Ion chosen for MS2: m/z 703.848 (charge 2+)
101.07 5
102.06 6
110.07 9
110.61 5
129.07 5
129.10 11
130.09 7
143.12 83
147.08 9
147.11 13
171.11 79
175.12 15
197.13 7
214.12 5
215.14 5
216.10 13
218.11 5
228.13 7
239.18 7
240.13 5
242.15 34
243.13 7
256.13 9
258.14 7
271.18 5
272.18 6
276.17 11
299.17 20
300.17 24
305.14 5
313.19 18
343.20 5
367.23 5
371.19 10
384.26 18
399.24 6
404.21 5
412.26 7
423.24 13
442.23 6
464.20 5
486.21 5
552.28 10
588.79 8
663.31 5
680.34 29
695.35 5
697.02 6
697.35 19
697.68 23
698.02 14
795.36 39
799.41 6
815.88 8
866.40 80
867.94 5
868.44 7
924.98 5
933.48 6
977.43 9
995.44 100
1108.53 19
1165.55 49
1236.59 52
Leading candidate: AVAGLEADQEFTR (confidence 99%)
PTMs: none
Elemental formula: C60H95N17O22
Share of listed intensity explained: 70%
Protein: GTP pyrophosphokinase rsh (Pden_1400, A1B1V7)
Location: 554-566
Species: Paracoccus denitrificans
Neutral mass: 1405.681 Da
Matched peaks:
101.07 5 Imm-Q
102.06 6 Imm-E
110.07 9 ?
110.61 5 ?
129.07 5 int AG
129.10 11 ?
130.09 7 ?
143.12 83 a2
147.08 9 ?
147.11 13 ?
171.11 79 b2
175.12 15 y1
197.13 7 ?
214.12 5 ?
215.14 5 int LE-CO
216.10 13 ?
218.11 5 ?
228.13 7 int VAG
239.18 7 ?
240.13 5 ?
242.15 34 b3
243.13 7 int LE
256.13 9 ?
258.14 7 ?
271.18 5 a4
272.18 6 ?
276.17 11 y2
299.17 20 b4
300.17 24 ?
305.14 5 ?
313.19 18 ?
343.20 5 ?
367.23 5 ?
371.19 10 int AGLE
384.26 18 a5
399.24 6 ?
404.21 5 ?
412.26 7 b5
423.24 13 y3
442.23 6 ?
464.20 5 ?
486.21 5 ?
552.28 10 y4
588.79 8 ?
663.31 5 y5-NH3
680.34 29 y5
695.35 5 ?
697.02 6 ?
697.35 19 ?
697.68 23 ?
698.02 14 ?
795.36 39 y6
799.41 6 ?
815.88 8 ?
866.40 80 y7
867.94 5 ?
868.44 7 ?
924.98 5 ?
933.48 6 ?
977.43 9 y8-H2O
995.44 100 y8
1108.53 19 y9
1165.55 49 y10
1236.59 52 y11

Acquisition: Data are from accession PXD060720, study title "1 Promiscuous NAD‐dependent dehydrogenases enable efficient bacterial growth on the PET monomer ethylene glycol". The analysed material came from Paracoccus denitrificans SD1. Conditions of this sample: material: cells. Cleaved with trypsin. Mass spectrometer: Orbitrap Exploris 480. Fragmentation method: HCD.